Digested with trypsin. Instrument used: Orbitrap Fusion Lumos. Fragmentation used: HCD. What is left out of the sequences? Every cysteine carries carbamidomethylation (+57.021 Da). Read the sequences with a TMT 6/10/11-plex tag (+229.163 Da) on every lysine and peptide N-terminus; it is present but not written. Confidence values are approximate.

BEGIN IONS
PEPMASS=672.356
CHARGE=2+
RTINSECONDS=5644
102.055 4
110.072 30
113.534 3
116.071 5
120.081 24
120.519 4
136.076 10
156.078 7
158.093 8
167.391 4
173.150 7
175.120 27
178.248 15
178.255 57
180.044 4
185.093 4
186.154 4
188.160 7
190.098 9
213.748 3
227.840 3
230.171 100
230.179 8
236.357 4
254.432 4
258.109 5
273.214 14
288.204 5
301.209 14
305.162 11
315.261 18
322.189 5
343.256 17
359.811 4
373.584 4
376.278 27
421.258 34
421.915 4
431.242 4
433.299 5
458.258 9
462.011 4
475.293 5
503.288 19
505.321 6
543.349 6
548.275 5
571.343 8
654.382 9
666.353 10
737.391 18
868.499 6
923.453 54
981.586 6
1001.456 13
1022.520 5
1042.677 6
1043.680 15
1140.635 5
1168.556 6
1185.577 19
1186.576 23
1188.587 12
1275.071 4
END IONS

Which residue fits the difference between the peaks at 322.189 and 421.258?
The peaks are 99.069 apart, matching valine (V) with residue mass 99.068.

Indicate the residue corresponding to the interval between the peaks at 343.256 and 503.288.
The separation is 160.032, consistent with cysteine (C) with carbamidomethylation at residue mass 160.031.

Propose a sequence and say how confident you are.
* LCYAADVFR, confident, 99%

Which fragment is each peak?
  230.171 cleaved tag
  923.453 b6
  421.258 y3
  175.120 y1
  120.081 immonium F
  503.288 b2
  737.391 b4
  315.261 a1
  343.256 b1
  1001.456 y8
  305.162 y2-17
  136.076 immonium Y
  666.353 b3
  158.093 y1-17
  258.109 internal AAD
  1022.520 b7
  322.189 y2
  475.293 a2

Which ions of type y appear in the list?
y1, y2, y3 and y8.

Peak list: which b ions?
b1, b2, b3, b4, b6 and b7.

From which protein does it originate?
ATP phosphoribosyltransferase regulatory subunit (hisZ, B8FP16), residues 103 to 111.

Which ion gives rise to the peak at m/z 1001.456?
m/z 1001.456 is identified as y8, representing the last 8 residues (CYAADVFR), charge 1+.